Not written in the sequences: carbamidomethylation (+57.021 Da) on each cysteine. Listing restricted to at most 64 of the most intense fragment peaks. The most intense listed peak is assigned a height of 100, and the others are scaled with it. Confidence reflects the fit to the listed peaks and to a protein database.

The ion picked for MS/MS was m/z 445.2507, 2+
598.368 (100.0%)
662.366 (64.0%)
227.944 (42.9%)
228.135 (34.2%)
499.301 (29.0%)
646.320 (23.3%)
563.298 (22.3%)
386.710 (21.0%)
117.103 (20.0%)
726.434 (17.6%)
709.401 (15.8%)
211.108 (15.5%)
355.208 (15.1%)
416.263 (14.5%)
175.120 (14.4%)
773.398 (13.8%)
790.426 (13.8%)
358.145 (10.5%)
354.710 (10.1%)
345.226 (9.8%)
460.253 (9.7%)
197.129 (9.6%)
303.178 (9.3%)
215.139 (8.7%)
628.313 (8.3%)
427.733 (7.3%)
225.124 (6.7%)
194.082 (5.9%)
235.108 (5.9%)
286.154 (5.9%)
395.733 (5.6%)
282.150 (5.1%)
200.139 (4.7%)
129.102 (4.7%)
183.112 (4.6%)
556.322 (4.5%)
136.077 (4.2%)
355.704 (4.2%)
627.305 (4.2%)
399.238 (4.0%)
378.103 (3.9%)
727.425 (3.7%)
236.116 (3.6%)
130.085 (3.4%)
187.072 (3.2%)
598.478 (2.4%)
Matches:
- VQVM[Oxidation]LQR	99%
PTMs: oxidation on M4
Molecular formula: C37H68N12O11S
Monoisotopic mass: 888.4851 Da
Precursor error: +1.9 ppm
Share of listed intensity explained: 54%
Backbone bonds with an ion: 6 of 6
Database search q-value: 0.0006
Observed mass: 888.487 Da
Residues the ladder does not order: none
What each peak is:
  175.120 y1
  200.139 a2
  211.108 b2-NH3
  228.135 b2
  282.150 y4++
  286.154 y2-NH3
  303.178 y2
  399.238 y3-NH3
  416.263 y3
  499.301 y4-CH4SO
  563.298 y4
  598.368 y5-CH4SO
  662.366 y5
  773.398 y6-NH3
  790.426 y6

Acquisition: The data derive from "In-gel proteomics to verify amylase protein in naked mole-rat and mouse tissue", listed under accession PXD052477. Species listed for the study: Mus musculus and Heterocephalus glaber. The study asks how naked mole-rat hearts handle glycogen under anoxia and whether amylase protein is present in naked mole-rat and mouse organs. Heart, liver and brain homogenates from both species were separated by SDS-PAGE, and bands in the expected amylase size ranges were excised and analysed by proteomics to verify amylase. Conditions of this sample: extract: in-gel tryptic digest. The proteins had been digested by trypsin. The spectra come from Orbitrap Exploris 480, and fragmentation was by HCD.